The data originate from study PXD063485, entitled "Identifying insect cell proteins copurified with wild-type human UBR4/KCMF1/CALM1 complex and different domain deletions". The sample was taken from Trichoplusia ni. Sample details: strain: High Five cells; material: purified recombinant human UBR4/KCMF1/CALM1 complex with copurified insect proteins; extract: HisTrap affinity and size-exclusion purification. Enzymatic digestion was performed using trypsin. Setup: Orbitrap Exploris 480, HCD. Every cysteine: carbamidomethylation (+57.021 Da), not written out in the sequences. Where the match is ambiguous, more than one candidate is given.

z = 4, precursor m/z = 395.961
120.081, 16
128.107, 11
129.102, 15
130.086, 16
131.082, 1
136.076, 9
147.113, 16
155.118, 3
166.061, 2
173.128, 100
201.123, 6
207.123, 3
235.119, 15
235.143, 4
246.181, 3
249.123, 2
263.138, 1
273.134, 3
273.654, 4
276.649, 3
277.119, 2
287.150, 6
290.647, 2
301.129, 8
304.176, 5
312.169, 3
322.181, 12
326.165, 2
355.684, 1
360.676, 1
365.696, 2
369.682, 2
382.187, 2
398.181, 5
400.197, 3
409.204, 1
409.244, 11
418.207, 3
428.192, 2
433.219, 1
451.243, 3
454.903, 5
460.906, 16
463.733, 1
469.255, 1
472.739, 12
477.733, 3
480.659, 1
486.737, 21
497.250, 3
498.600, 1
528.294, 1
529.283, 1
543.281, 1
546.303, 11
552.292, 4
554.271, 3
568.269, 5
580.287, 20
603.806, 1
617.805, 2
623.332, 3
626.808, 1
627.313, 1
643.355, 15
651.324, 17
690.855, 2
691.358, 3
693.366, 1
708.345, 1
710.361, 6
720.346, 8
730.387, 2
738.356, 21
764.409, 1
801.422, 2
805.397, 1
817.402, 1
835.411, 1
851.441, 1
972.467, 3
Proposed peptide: SIFRFEASPHYVK, near certain
Modifications: none; Molecular formula: C75H109N19O19; Intensity explained: 66%; Cleavages seen: 9 of 12; Protein: Chromatin-remodeling complex ATPase chain Iswi isoform X1 (LOC113508326, A0A7E5X3T9); Residues: 117-129; Stretches of unproven order: F3-E6
Fragment matches: imm. F at 120.081, y1-H2O at 129.102, y1-NH3 at 130.086, imm. Y at 136.076, y1 at 147.113, a2 at 173.128, b2 at 201.123, internal-PH-CO at 207.123, internal-PH at 235.119, internal-YV-CO at 235.143, y2 at 246.181, internal-FE-CO at 249.123, internal-YV at 263.138, internal-HY-CO at 273.134, y4^2+ at 273.654, internal-FE at 277.119, internal-HY at 301.129, internal-FR at 304.176, y5^2+ at 322.181, y6^2+ at 365.696, internal-PHY at 398.181, internal-HYV at 400.197, y3 at 409.244, internal-RFE at 433.219, internal-FRF at 451.243, y11^3+ at 460.906, internal-PHYV at 497.250, y12^3+ at 498.600, y4-H2O at 528.294, y4 at 546.303, internal-FRFE at 580.287, y5 at 643.355, y11^2+ at 690.855, y11^2+ iso1 at 691.358, y6 at 730.387, y7 at 801.422, b7 at 851.441